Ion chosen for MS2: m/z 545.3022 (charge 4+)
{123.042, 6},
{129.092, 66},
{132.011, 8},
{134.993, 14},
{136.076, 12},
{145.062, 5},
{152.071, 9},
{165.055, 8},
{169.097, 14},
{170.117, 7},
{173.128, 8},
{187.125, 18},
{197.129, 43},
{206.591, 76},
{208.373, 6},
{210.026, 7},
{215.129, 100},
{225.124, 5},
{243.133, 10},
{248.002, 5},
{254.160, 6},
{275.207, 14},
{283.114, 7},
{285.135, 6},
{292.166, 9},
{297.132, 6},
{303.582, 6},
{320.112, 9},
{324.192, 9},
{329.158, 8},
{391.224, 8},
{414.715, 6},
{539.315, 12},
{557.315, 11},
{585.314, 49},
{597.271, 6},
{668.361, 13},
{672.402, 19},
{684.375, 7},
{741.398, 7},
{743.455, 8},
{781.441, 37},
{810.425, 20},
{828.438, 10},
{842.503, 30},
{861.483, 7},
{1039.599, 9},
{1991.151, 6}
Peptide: EIVDPRPYAVGSIIETYKK - high
Modifications: none
Elemental formula: C100H160N24O30
Theoretical neutral mass: 2177.1732 Da
Precursor mass error: +3.0 ppm
Explained intensity: 17%
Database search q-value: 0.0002
Source protein: CobW/HypB/UreG nucleotide-binding domain-containing protein (PF0547, Q8U3C3)
Protein positions: 348-366
Protein's organism: Pyrococcus furiosus
Order not fixed by the main ion series: E1-I2, V3-D4, P5-I13, T16-Y17
Fragment matches:
| m/z | ion |
|---|---|
| 275.207 | y2 |
| 539.315 | y4 |
| 668.361 | y5 |
| 781.441 | y6 |
| 391.224 | y6++ |
| 861.483 | y15++ |
| 243.133 | b2 |
| 225.124 | b2-H2O |
| 324.192 | b3-H2O |
| 136.076 | imm Y |

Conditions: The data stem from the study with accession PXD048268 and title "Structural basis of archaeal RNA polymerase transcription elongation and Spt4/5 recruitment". The analysed material came from Pyrococcus furiosus. Sample conditions: strain: HisOnly; material: His-tag affinity eluate from cell lysate; genotype: plasmid expressing 6xHis-tag only; treatment: pulldown bait: His-tag only (control); time: 12 hours growth; medium: half-strength SME with yeast extract, peptone, pyruvate; setting: 95 °C, anaerobic. The peptides come from proteins digested with trypsin. Spectrometer: Q Exactive HF.